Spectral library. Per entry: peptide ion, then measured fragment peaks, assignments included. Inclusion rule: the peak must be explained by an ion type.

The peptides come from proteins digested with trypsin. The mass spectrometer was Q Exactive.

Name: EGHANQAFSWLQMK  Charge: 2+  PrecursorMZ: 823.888
120.080	999	F immonium
129.102	914	y1-H2O
130.087	287	y1-NH3
147.113	375	y1
159.092	333	W immonium
278.154	357	y2
306.121	310	b3-H2O
324.130	690	b3
388.203	355	y3-H2O
389.187	353	y3-NH3
395.170	169	b4
406.214	111	y3
519.297	250	y4
619.260	244	b6-H2O
690.299	109	b7-H2O
691.290	115	b7-NH3
792.406	247	y6
924.396	329	b9-H2O
942.421	179	b9
1010.512	297	y8
1128.483	193	b10
1138.579	144	y9
1235.578	129	y10-NH3
1252.616	195	y10
1323.661	208	y11
P(correct): 90%

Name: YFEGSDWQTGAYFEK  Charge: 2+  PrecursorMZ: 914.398
102.055	27	E immonium
120.081	573	F immonium
129.103	96	y1-H2O
130.087	53	y1-NH3
136.076	999	Y immonium
147.113	80	y1
159.092	151	W immonium
249.124	45	FE-CO internal
258.144	56	y2-H2O
276.156	118	y2
277.119	105	FE internal
283.144	633	a2
292.127	19	GAY internal
311.140	153	b2
315.143	19	WQ internal
389.132	32	EGSD internal
423.223	121	y3
440.182	39	b3
586.284	136	y4
657.324	24	y5
714.341	188	y6
815.386	220	y7
926.428	42	y8-NH3
1129.524	37	y9
P(correct): 99%

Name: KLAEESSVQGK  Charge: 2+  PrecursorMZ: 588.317
101.071	46	Q immonium
129.102	999	y1-H2O
130.087	65	y1-NH3
186.123	62	y2-H2O
204.134	188	y2
224.175	52	b2-H2O
242.186	55	b2
314.181	110	y3-H2O
315.167	226	y3-NH3
332.189	120	y3
431.260	66	y4
863.406	99	y8
934.434	315	y9
1047.522	291	y10
P(correct): 98%